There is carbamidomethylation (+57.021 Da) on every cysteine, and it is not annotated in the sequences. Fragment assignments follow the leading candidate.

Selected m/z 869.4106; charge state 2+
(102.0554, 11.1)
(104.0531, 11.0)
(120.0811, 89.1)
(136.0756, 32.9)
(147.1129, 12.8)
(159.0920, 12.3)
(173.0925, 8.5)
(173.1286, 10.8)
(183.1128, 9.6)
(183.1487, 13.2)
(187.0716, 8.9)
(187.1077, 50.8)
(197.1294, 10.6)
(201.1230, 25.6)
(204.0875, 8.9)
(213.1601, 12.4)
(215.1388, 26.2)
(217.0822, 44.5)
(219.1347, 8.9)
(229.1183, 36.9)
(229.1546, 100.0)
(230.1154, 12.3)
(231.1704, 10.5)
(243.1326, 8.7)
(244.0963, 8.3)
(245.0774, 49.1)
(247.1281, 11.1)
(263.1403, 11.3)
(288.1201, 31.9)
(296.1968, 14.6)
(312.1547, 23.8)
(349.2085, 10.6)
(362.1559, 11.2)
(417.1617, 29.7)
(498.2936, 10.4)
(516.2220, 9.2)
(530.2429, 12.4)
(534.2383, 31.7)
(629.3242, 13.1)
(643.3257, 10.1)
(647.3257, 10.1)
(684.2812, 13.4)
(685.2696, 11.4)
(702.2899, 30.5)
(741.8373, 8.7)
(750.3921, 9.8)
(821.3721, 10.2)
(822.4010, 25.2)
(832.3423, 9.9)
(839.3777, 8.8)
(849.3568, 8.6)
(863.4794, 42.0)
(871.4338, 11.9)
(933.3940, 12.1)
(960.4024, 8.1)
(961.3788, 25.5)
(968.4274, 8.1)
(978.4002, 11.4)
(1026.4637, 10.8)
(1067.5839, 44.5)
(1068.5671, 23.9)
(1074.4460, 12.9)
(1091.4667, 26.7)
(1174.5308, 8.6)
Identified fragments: 247.1281 -> y2 +EV, 362.1559 -> y3 +D, 534.2383 -> y5 +TA, 647.3257 -> y6 +I, 217.0822 -> b2 +SE, 702.2899 -> b6, 849.3568 -> b7 +F, 978.4002 -> b8 +E, 229.1183 -> y2-H2O, 516.2220 -> y5-H2O, 871.4338 -> y8-H2O, 684.2812 -> b6-H2O, 685.2696 -> b6-NH3, 832.3423 -> b7-NH3, 960.4024 -> b8-H2O, 961.3788 -> b8-NH3, 1074.4460 -> b9-NH3, 288.1201 -> int(TAD), 417.1617 -> int(TADE), 102.0554 -> E immonium, 120.0811 -> F immonium
Interpretation: SEEENLFEIITADEV
Est. probability: 0.99
PTMs: none | Formula: C75H116N16O31 | Calculated monoisotopic mass: 1736.7992 Da | Precursor mass error: +4.3 ppm | Explained intensity: 37% | Cleavages seen: 8 of 14 | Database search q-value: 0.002 | Protein's organism: Homo sapiens | Neutral mass: 1736.807 Da | Peptide ends: one end was not made by the enzyme | Order not fixed by the main ion series: S1-E2, E3-L6, T11-A12, E14-V15

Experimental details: Source organism: Homo sapiens. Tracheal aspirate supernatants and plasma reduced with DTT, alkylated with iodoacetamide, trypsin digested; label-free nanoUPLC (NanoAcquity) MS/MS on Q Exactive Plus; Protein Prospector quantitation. Experimental condition: material: tracheal aspirate; clinical group: intubated premature infant with lung injury. Digestion of the proteins employed trypsin. Precursors were fragmented using HCD.